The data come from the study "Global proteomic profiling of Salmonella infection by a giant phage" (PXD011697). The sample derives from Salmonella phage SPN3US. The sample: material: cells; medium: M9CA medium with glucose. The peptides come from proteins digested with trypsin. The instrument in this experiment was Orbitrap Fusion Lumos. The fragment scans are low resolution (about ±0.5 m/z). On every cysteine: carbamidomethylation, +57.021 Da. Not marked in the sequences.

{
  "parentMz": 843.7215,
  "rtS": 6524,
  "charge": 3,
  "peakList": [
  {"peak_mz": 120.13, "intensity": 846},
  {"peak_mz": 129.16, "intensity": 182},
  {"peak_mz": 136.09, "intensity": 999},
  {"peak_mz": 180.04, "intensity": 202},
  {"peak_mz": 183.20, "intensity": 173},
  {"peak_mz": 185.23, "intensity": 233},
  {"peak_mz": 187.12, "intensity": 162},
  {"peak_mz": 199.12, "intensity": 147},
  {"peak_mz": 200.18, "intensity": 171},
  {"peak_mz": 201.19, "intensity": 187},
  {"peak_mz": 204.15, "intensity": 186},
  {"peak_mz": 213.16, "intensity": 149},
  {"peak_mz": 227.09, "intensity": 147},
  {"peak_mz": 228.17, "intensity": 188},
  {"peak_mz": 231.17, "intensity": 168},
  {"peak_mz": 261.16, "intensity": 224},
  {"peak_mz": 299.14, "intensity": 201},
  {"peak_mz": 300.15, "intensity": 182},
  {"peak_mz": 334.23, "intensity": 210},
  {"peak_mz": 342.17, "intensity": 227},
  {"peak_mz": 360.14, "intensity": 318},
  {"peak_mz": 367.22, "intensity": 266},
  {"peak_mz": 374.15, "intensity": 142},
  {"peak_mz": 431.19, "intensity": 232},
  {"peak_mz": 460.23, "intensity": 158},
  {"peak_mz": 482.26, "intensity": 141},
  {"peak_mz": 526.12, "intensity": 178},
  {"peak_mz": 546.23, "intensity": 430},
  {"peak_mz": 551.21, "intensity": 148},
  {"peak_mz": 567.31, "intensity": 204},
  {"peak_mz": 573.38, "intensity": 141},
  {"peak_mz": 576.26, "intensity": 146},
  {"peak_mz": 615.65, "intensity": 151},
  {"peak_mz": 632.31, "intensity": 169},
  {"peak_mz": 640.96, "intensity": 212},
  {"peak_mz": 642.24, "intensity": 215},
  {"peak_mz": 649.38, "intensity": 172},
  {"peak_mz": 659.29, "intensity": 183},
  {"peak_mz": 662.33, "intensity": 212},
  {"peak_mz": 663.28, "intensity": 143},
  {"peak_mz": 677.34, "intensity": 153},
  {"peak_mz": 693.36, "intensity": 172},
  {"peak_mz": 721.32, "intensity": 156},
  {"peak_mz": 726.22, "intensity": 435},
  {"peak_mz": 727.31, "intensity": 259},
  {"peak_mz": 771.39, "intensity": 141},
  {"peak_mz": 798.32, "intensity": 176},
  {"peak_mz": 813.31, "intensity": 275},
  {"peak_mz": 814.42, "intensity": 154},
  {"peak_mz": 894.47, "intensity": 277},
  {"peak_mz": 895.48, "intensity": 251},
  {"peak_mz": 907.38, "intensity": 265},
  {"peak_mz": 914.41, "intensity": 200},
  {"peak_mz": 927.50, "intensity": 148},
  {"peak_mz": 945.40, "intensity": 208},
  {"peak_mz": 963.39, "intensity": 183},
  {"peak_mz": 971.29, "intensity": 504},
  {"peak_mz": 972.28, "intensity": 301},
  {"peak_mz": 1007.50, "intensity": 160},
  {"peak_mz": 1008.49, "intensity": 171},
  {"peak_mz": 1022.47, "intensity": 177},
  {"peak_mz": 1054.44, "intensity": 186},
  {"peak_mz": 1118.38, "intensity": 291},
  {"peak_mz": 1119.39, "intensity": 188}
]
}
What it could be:
1. ETFADIGQTLATYFGTSPM[Oxidation]DYGK, probability 0.99
Modified residues: oxidation on M19; Calculated monoisotopic mass: 2528.1417 Da; Mass error: +0.4 ppm; Cleavages seen: 10 of 22; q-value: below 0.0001; Observed mass: 2528.143 Da; Residues the ladder does not order: E1-T2, F3-I6, G7-T9, L10-Y13, P18-D20, G22-K23
Assignments: 120.13 F immonium, 136.09 Y immonium, 204.15 y2, 231.17 b2, 360.14 b3-H2O, 367.22 y3, 482.26 y4 or b9 2+, 546.23 b5-H2O, 677.34 b6, 726.22 y6, 813.31 y7, 814.42 y7 13C, 914.41 y8, 945.40 b9-H2O, 963.39 b9, 971.29 y9, 972.28 y9 13C, 1118.38 y10, 1119.39 y10 13C